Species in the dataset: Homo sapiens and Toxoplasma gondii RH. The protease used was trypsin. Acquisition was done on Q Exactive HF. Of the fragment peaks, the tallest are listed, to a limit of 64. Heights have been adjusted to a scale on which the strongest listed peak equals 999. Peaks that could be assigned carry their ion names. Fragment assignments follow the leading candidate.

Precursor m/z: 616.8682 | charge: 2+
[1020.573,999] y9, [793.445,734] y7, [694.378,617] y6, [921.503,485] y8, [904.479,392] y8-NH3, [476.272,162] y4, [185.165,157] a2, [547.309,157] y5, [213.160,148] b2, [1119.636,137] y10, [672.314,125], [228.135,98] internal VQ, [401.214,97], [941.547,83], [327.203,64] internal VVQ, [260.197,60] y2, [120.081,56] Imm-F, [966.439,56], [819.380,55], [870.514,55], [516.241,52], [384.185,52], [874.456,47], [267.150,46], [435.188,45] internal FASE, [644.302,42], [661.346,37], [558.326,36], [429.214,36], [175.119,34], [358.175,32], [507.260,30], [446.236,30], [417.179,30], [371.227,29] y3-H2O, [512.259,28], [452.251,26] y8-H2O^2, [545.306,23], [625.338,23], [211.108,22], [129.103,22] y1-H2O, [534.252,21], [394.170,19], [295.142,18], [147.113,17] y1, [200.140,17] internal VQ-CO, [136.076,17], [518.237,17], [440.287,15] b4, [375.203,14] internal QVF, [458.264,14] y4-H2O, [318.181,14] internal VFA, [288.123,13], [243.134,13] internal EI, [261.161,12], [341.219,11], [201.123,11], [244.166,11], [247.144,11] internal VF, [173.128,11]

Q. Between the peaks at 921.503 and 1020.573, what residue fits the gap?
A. The step is 99.070; valine (V) has residue mass 99.068 and matches it.

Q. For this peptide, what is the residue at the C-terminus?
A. Lysine [K].

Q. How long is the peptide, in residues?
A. Number of residues: 11.

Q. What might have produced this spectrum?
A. IVVQVFASEIK (prob. 99%)

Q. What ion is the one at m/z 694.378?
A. m/z 694.378 = y6; the last 6 residues (FASEIK), charge 1+.